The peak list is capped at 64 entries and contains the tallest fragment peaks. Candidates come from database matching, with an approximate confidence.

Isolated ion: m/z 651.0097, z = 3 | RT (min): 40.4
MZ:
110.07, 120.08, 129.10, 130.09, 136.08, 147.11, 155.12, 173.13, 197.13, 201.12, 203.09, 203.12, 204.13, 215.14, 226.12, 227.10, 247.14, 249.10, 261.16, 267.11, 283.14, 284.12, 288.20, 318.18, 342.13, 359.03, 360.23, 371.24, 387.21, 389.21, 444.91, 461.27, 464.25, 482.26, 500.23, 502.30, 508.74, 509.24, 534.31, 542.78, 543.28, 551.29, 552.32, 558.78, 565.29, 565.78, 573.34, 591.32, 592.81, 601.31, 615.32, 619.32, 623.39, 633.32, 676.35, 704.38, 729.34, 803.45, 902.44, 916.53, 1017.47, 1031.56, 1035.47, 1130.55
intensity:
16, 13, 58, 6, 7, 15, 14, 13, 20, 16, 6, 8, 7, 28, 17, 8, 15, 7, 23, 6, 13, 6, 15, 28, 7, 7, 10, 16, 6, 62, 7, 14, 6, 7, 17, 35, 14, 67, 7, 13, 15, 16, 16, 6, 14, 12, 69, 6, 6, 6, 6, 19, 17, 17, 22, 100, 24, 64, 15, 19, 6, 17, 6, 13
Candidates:
#1 ELKEHGPEN(deam)IVMAIAGNK (moderate)
#2 ELKEHGPENIVMAIAGNK via the M+1 peak (very low)
Either deamidation, or the instrument picked a heavier isotope.
Source protein: Ras-related protein Rab-31 (RAB31, Q13636)
Measured neutral mass: 1950.007 Da
Peak labels for the first candidate: 110.07 (H immonium); 129.10 (y_1-H2O); 130.09 (y_1-NH3); 147.11 (y_1); 203.09 (internal MA); 215.14 (a_2); 227.10 (internal PE); 249.10 (internal EH-H2O); 261.16 (y_2); 267.11 (internal EH); 284.12 (internal GPE); 318.18 (y_3); 342.13 (internal PEN(deam)); 387.21 (b_7-H2O 2+); 389.21 (y_4); 482.26 (b_4-H2O); 502.30 (y_5); 509.24 (b_9-H2O 2+); 565.78 (b_10-H2O 2+); 573.34 (y_6); 615.32 (b_11-H2O 2+); 619.32 (b_5-H2O); 676.35 (b_6-H2O); 704.38 (y_7); 803.45 (y_8); 902.44 (b_8-H2O); 916.53 (y_9); 1017.47 (b_9-H2O); 1031.56 (y_10); 1035.47 (b_9); 1130.55 (b_10-H2O)

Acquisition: Taxonomy: Homo sapiens. Enzyme used for proteolysis: trypsin. Fragmentation technique: HCD.